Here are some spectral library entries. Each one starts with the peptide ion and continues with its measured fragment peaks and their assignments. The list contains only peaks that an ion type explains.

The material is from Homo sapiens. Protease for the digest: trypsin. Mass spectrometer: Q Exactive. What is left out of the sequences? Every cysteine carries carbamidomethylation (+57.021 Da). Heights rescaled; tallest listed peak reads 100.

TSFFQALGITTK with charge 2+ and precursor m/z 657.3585
101.071; 8 (Q immonium)
120.081; 100 (F immonium)
129.102; 5 (y_1-H2O)
130.086; 3 (y_1-NH3)
147.113; 7 (y_1)
157.134; 5 (internal AL-CO)
161.092; 15 (a_2)
171.077; 6 (b_2-H2O)
185.128; 4 (internal AL)
189.087; 15 (b_2)
200.103; 2 (internal QA)
207.113; 5 (internal SF-CO)
230.150; 2 (y_2-H2O)
235.108; 4 (internal SF)
242.150; 2 (internal ALG)
248.160; 9 (y_2)
267.149; 19 (internal FF-CO)
272.161; 1 (internal GIT)
276.134; 9 (internal FQ)
295.144; 6 (internal FF)
313.188; 5 (internal QAL)
318.145; 32 (b_3-H2O)
331.198; 2 (y_3-H2O)
336.155; 10 (b_3)
347.172; 4 (internal FQA)
349.208; 23 (y_3)
355.234; 2 (internal ALGI)
370.208; 2 (internal QALG)
407.244; 3 (y_8-H2O++)
423.203; 3 (internal FFQ)
455.228; 2 (a_4)
462.291; 4 (y_4)
483.222; 2 (b_4)
519.314; 25 (y_5)
632.398; 17 (y_6)
703.434; 32 (y_7)
813.482; 5 (y_8-H2O)
814.468; 17 (y_8-NH3)
831.493; 21 (y_8)
978.560; 25 (y_9)
1125.627; 8 (y_10)
Estimated confidence: near certain, 99%

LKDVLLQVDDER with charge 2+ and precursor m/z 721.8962
102.055; 7 (E immonium)
158.093; 6 (y_1-NH3)
175.119; 37 (y_1)
215.104; 4 (internal DV)
225.159; 4 (b_2-NH3)
242.151; 6 (internal LQ)
242.186; 34 (b_2)
304.161; 87 (y_2)
328.190; 17 (internal DVL)
339.204; 8 (b_3-H2O)
343.199; 9 (internal KDV)
357.214; 41 (b_3)
419.192; 15 (y_3)
428.289; 9 (a_4)
441.272; 6 (internal DVLL)
456.282; 28 (b_4)
534.217; 18 (y_4)
569.369; 19 (b_5)
633.286; 30 (y_5)
665.358; 24 (y_11++)
682.453; 8 (b_6)
744.322; 14 (y_6-NH3)
761.339; 45 (y_6)
874.427; 94 (y_7)
987.508; 81 (y_8)
1086.581; 29 (y_9)
1139.634; 6 (b_10)
1201.608; 100 (y_10)
Estimated confidence: near certain, 99%